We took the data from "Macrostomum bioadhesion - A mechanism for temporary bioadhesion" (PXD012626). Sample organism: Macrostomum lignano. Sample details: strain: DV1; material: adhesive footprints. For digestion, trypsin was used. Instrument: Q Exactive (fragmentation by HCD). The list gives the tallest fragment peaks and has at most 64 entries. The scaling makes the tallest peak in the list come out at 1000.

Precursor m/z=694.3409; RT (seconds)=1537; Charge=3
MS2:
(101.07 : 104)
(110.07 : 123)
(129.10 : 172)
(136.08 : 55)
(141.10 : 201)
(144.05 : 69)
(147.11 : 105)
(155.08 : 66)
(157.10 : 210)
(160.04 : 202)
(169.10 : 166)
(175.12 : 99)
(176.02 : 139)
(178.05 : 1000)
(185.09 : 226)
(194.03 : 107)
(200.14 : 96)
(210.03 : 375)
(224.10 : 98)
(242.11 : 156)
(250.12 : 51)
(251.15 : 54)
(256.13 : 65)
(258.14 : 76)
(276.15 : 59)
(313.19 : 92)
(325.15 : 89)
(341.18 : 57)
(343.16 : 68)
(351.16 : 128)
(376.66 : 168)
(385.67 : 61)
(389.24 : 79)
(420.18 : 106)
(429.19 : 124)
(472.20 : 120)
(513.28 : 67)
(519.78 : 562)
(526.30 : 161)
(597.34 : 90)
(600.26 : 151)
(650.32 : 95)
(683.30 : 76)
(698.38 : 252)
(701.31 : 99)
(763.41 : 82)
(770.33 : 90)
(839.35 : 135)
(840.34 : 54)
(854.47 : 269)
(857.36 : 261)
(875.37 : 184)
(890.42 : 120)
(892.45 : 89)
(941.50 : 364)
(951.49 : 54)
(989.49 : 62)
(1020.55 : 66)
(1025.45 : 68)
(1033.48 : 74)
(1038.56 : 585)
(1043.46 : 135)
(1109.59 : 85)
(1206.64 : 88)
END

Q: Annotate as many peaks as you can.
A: 101.07 is immonium Q, 110.07 is immonium H, 129.10 is y1-H2O, 141.10 is int. PA-CO, 147.11 is y1, 155.08 is b2, 157.10 is int. GV, 169.10 is int. PA, 185.09 is int. SP, 224.10 is b3-H2O, 242.11 is b3, 251.15 is int. HL, 256.13 is int. SPA, 258.14 is y2-H2O, 276.15 is y2, 325.15 is b4-H2O, 341.18 is y6-NH3++, 343.16 is b4, 389.24 is y3, 472.20 is b5, 519.78 is y10++, 526.30 is y4, 597.34 is y5, 600.26 is b6, 683.30 is b7-H2O, 698.38 is y6, 701.31 is b7, 770.33 is b8-H2O, 854.47 is y8, 857.36 is b9-H2O, 875.37 is b9, 941.50 is y9, 1020.55 is y10-H2O, 1025.45 is b11-H2O, 1038.56 is y10, 1043.46 is b11, 1109.59 is y11, 1206.64 is y12

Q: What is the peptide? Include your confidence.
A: PGSTEQTSSPAPSGVTAHLEK
Reliability: 99%
Competing matches: none

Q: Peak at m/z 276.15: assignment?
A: m/z 276.15 is assigned as y2, that is, the last 2 residues (EK), charge 1+.

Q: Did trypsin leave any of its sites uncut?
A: None present.

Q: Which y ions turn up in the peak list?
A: y1, y2, y3, y4, y5, y6, y8, y9, y10, y11 and y12.